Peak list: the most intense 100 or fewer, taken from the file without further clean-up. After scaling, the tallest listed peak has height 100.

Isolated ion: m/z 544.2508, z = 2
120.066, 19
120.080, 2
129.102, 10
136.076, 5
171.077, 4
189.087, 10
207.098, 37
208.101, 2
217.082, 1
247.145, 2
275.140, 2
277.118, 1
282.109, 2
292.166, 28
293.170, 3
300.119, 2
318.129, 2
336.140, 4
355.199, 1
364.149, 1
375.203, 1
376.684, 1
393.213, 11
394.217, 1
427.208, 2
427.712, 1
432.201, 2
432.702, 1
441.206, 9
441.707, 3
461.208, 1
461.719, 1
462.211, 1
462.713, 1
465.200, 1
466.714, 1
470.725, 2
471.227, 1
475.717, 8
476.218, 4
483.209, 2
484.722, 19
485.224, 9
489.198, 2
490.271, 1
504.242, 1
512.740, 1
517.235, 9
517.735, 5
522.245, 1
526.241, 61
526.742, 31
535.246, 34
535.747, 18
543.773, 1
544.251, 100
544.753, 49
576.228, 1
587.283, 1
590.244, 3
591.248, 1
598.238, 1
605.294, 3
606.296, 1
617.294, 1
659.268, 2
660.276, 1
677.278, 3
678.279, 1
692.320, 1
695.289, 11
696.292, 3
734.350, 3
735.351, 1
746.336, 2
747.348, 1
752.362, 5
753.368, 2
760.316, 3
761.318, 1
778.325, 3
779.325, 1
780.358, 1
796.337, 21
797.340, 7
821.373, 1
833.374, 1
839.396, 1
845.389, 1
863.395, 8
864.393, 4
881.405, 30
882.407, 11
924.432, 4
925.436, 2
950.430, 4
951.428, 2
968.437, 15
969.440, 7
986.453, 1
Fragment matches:
mz,ion
120.066,y1
207.098,y2
336.140,y3
483.209,y4
598.238,y5
695.289,y6
796.337,y7
924.432,y8
292.166,b2
393.213,b3
490.271,b4
605.294,b5
752.362,b6
376.684,b6^2
881.405,b7
441.206,b7^2
968.437,b8
484.722,b8^2
189.087,y2-H2O
318.129,y3-H2O
465.200,y4-H2O
677.278,y6-H2O
778.325,y7-H2O
275.140,b2-NH3
375.203,b3-H2O
587.283,b5-H2O
734.350,b6-H2O
863.395,b7-H2O
432.201,b7-H2O^2
950.430,b8-H2O
475.717,b8-H2O^2
535.246,precursor-H2O^2
544.251,precursor^2
217.082,internal ES
277.118,internal FE
364.149,internal FES
489.198,internal PDFE
576.228,internal PDFES
120.080,imm(F)
136.076,imm(Y)
208.101,y2 iso1
293.170,b2 iso1
394.217,b3 iso1
432.702,b7-H2O^2 iso1
441.707,b7^2 iso1
476.218,b8-H2O^2 iso1
485.224,b8^2 iso1
535.747,precursor-H2O^2 iso1
544.753,precursor^2 iso1
606.296,b5 iso1
678.279,y6-H2O iso1
696.292,y6 iso1
735.351,b6-H2O iso1
753.368,b6 iso1
779.325,y7-H2O iso1
797.340,y7 iso1
864.393,b7-H2O iso1
882.407,b7 iso1
925.436,y8 iso1
951.428,b8-H2O iso1
969.440,b8 iso1
Sequences that fit: {"YKTPDFEST": "99%"}
Formula: C49H70N10O18; Calculated mass: 1086.4870 Da; Precursor error: +0.1 ppm; Order taken from the database: none

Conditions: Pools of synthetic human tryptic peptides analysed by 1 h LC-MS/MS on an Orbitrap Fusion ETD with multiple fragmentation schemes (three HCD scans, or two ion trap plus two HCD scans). Sample details: run type: standard. Method used for fragmentation: HCD. The peptides are synthetic standards.